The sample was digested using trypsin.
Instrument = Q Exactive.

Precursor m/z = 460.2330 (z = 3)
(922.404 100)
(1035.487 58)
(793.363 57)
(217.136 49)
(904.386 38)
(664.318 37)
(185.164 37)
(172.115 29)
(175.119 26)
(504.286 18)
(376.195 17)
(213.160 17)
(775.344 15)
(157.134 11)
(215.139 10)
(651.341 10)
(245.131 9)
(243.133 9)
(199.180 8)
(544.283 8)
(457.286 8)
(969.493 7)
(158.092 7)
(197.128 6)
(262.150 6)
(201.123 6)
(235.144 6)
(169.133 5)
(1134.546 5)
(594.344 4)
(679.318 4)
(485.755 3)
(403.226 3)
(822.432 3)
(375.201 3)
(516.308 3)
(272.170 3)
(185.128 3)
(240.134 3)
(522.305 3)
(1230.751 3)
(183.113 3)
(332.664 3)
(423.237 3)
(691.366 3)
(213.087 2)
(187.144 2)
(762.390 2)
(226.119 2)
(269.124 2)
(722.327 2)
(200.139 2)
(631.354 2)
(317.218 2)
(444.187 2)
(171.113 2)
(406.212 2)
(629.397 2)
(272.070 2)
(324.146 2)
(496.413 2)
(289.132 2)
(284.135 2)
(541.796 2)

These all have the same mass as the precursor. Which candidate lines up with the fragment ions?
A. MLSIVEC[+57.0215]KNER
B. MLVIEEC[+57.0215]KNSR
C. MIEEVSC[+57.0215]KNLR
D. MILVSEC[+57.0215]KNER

B, namely MLVIEEC[+57.0215]KNSR.

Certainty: high
Ion assignments:
175.119 → y1 +R
262.150 → y2 +S
376.195 → y3 +N
504.286 → y4 +K
664.318 → y5 +C[+57.0215]
332.664 → y5++
793.363 → y6 +E
922.404 → y7 +E
1035.487 → y8 +I
1134.546 → y9 +V
245.131 → b2 +ML
457.286 → b4 +VI
158.092 → y1-NH3
324.146 → y5-NH3++
775.344 → y6-H2O
904.386 → y7-H2O
217.136 → a2
185.164 → int. LV-CO
213.160 → int. LV
215.139 → int. IE-CO
243.133 → int. IE
289.132 → int. C[+57.0215]K